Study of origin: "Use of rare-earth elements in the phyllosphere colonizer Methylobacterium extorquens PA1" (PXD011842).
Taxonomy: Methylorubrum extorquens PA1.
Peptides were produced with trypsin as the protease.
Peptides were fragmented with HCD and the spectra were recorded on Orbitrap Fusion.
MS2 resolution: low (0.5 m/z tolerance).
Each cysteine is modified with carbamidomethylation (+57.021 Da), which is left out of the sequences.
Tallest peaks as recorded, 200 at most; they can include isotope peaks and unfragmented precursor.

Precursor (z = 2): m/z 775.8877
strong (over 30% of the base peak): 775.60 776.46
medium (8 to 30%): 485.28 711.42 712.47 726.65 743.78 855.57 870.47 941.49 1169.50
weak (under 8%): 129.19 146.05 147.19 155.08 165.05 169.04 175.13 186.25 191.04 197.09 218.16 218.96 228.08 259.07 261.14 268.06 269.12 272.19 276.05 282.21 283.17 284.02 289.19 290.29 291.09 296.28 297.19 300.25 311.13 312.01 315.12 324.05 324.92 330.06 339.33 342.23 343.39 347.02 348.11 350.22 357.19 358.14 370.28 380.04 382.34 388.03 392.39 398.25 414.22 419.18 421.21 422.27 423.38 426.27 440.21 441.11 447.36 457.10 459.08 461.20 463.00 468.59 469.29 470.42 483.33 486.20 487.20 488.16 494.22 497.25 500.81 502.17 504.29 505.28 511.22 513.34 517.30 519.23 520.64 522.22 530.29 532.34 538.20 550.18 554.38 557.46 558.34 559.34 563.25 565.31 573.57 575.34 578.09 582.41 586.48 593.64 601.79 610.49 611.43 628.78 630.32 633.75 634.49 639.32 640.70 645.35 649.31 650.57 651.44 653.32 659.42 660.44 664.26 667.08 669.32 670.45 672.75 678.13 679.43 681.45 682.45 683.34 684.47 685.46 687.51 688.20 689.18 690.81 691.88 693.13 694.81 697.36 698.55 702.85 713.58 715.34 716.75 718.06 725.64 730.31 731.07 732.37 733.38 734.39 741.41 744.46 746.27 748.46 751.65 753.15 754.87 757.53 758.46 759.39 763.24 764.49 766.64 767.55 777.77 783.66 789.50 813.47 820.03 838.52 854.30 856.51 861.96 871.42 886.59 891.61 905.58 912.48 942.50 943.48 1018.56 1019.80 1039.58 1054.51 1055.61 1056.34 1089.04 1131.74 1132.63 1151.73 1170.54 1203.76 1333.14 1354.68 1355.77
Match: VPGKDIAGMYENTR [very strong]
Chemical formula: C66H107N19O22S
Error: +3.2 ppm
Share of listed intensity explained: 18%
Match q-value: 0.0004
Protein match: Glutamyl-tRNA(Gln) amidotransferase subunit A (gatA, A9W748)
Observed mass: 1549.761 Da
Fragment assignments: {"169.04": "a2", "175.13": "y1", "197.09": "b2", "382.34": "b4", "469.29": "a5", "497.25": "b5", "582.41": "a6", "649.31": "y11++", "678.13": "y12++", "681.45": "b7", "726.65": "y13++", "813.47": "y6", "870.47": "y7", "871.42": "y7 iso1", "941.49": "y8", "942.50": "y8 iso1", "1054.51": "y9", "1055.61": "y9 iso1", "1169.50": "y10", "1170.54": "y10 iso1", "1354.68": "y12", "1355.77": "y12 iso1"}